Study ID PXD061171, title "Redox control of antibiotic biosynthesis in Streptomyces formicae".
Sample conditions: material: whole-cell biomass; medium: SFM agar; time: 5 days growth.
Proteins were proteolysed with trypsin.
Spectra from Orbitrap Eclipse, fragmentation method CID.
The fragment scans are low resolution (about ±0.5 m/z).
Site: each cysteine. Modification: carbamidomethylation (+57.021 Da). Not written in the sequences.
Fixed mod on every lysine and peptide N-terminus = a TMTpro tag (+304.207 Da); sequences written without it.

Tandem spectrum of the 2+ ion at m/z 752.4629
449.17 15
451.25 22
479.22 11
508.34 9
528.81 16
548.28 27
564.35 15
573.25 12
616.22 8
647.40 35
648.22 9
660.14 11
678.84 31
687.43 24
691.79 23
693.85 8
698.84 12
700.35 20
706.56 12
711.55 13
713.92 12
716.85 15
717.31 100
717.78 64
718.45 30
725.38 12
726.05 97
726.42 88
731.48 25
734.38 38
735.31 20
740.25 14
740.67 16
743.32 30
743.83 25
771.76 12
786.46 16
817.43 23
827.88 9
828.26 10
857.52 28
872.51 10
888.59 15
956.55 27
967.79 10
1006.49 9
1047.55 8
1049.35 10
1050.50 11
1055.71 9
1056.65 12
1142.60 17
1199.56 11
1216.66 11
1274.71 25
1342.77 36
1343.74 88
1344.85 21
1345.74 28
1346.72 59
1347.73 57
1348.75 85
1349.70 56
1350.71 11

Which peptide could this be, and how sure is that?
1) GSVVAVASVAALR	firm

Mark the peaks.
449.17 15 b2
451.25 22 unknown
479.22 11 unknown
508.34 9 unknown
528.81 16 unknown
548.28 27 b3
564.35 15 unknown
573.25 12 unknown
616.22 8 unknown
647.40 35 b4
648.22 9 b4 isotope
660.14 11 unknown
678.84 31 unknown
687.43 24 y7
691.79 23 unknown
693.85 8 unknown
698.84 12 unknown
700.35 20 b5-H2O
706.56 12 unknown
711.55 13 unknown
713.92 12 unknown
716.85 15 unknown
717.31 100 unknown
717.78 64 unknown
718.45 30 b5
725.38 12 unknown
726.05 97 unknown
726.42 88 unknown
731.48 25 unknown
734.38 38 unknown
735.31 20 unknown
740.25 14 unknown
740.67 16 unknown
743.32 30 prec-H2O 2+
743.83 25 unknown
771.76 12 unknown
786.46 16 y8
817.43 23 b6
827.88 9 unknown
828.26 10 unknown
857.52 28 y9
872.51 10 unknown
888.59 15 b7
956.55 27 y10
967.79 10 unknown
1006.49 9 unknown
1047.55 8 unknown
1049.35 10 unknown
1050.50 11 unknown
1055.71 9 y11
1056.65 12 b9-H2O
1142.60 17 y12
1199.56 11 unknown
1216.66 11 b11
1274.71 25 unknown
1342.77 36 unknown
1343.74 88 unknown
1344.85 21 unknown
1345.74 28 unknown
1346.72 59 unknown
1347.73 57 unknown
1348.75 85 unknown
1349.70 56 unknown
1350.71 11 unknown

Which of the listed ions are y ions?
y7, y8, y9, y10, y11 and y12.

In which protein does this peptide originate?
3-oxoacyl-[acyl-carrier protein] reductase (KY5_0757c, A0A291Q2R5), residues 127 to 139.

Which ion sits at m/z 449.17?
The peak at m/z 449.17 comes from b2, that is, the first 2 residues (GS), charge 1+.

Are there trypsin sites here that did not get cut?
Zero missed sites.